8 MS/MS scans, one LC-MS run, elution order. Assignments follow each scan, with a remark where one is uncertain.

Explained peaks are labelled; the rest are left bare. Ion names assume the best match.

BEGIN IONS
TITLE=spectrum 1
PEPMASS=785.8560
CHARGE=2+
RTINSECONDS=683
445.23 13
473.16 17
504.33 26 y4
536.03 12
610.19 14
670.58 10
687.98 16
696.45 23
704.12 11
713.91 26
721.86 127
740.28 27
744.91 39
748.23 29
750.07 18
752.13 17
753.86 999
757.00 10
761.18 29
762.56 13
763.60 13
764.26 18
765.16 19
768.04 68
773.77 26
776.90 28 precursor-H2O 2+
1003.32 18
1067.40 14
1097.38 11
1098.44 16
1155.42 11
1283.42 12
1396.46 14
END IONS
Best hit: [TMT6plex]-NEM[Oxidation]QGM[Oxidation]DSELR - strong

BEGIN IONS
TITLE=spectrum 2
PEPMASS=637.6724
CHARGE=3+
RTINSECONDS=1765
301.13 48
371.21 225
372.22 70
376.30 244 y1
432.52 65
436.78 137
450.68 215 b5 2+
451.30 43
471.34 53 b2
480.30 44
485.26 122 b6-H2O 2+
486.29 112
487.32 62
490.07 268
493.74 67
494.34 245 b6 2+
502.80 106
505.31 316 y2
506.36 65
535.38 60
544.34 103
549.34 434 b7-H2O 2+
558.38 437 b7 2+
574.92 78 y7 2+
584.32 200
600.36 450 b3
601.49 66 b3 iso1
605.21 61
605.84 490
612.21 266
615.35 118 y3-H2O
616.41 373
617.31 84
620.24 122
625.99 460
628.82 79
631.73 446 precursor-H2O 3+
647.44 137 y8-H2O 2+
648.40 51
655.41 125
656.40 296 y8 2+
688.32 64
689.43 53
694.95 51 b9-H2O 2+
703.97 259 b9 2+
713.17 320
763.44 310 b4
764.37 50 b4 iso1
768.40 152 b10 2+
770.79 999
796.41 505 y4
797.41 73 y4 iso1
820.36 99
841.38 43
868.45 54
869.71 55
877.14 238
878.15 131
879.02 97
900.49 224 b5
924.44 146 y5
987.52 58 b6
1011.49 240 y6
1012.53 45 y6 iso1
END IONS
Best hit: [TMT6plex]-LQEYHSQYQEK[TMT6plex] - very strong

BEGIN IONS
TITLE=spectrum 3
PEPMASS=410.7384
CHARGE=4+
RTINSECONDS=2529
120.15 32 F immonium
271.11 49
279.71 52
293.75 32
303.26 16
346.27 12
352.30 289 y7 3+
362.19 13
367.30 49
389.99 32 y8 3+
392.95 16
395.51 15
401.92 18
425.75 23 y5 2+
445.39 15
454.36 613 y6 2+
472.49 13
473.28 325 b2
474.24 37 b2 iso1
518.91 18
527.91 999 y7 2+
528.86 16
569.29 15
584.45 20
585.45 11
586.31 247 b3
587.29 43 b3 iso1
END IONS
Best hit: [TMT6plex]-DQIFGSHLHK[TMT6plex] - strong

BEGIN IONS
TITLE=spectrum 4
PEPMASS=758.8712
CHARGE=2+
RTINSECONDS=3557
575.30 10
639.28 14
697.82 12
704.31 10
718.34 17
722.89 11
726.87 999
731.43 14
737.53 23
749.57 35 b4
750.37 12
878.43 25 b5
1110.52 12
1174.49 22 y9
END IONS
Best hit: [TMT6plex]-INYEESMM[Oxidation]VR - weak; alternatively [TMT6plex]-INYEESM[Oxidation]MVR - weak
These differ only in where the modification sits.

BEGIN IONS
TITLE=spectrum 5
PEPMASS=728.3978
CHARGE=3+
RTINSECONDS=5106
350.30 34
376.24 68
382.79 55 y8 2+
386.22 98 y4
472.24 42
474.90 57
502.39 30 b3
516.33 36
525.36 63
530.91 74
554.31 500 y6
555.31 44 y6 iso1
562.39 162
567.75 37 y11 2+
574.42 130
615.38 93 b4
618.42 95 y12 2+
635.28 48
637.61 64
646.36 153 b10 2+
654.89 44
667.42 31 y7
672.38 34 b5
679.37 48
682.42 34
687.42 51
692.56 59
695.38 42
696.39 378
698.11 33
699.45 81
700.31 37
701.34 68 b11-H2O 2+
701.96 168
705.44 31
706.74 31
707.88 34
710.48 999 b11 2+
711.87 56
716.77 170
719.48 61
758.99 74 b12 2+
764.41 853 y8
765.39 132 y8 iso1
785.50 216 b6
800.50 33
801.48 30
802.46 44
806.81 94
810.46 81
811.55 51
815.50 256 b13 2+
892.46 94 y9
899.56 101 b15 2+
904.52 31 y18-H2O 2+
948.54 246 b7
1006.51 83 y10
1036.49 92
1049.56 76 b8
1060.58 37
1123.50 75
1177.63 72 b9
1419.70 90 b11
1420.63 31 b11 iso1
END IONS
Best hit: [TMT6plex]-QGSIGLYTQNQPLPAGGPR - very strong

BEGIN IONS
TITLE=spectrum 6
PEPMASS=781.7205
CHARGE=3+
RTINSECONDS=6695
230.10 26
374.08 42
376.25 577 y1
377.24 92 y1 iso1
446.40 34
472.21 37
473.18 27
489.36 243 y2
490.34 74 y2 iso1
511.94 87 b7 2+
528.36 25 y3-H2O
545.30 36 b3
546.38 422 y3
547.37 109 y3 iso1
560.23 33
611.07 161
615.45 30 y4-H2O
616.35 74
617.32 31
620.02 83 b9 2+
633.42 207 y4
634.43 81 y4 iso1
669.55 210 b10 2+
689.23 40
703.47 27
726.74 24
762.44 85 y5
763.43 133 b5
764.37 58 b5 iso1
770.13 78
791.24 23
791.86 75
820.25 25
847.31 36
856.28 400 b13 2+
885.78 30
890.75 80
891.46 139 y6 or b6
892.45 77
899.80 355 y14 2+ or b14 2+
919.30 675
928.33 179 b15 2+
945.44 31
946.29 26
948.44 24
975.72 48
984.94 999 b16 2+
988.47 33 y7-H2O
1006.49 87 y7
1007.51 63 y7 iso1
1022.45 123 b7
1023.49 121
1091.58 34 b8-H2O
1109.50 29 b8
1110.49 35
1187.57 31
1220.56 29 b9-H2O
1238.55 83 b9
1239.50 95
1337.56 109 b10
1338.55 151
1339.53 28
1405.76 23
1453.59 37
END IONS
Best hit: [TMT6plex]-GEEAFQMSEVDEESGLK[TMT6plex] - very strong

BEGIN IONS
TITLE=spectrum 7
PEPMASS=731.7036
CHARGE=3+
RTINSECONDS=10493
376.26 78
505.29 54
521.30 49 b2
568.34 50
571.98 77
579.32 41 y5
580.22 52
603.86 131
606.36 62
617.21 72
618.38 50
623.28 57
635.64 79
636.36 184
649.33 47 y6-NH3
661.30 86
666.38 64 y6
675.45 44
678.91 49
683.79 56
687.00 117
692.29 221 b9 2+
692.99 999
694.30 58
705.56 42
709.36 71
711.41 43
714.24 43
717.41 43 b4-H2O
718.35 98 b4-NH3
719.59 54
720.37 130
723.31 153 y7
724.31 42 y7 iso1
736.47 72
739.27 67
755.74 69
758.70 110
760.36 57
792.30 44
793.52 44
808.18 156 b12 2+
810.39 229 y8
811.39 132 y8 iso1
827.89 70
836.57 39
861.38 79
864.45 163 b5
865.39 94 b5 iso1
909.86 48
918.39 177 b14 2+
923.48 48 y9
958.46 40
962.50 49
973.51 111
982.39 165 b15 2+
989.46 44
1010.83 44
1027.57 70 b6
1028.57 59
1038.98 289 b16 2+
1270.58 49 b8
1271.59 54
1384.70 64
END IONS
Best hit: [TMT6plex]-QYTIEYDQISGSGYQLV - very strong

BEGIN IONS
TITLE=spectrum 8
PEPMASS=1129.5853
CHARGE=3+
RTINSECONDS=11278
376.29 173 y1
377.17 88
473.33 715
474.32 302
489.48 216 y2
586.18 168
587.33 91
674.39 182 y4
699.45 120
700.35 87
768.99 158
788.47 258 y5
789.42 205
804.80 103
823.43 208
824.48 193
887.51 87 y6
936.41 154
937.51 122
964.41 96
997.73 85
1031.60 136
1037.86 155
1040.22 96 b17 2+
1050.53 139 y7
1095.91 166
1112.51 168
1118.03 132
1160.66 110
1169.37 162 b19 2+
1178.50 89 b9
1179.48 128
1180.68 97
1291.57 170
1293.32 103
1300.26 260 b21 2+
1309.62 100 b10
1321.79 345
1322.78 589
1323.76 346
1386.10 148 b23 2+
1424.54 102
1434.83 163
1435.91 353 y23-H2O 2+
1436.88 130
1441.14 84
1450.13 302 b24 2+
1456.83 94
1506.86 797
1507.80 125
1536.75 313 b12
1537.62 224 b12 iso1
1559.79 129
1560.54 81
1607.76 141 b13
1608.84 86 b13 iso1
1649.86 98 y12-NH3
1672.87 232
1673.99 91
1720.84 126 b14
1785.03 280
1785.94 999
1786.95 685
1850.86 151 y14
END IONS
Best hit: [TMT6plex]-GVLAC[Carbamidomethyl]LDGYMNIALEQTEEYVNGQLK[TMT6plex] - very strong

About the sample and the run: The analysed material came from Homo sapiens. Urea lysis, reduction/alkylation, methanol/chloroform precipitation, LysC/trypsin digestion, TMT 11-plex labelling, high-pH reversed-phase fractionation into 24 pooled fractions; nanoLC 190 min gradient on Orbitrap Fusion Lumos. Digested with trypsin. Acquired on Orbitrap Fusion Lumos with CID. The fragment scans are low resolution (about ±0.5 m/z).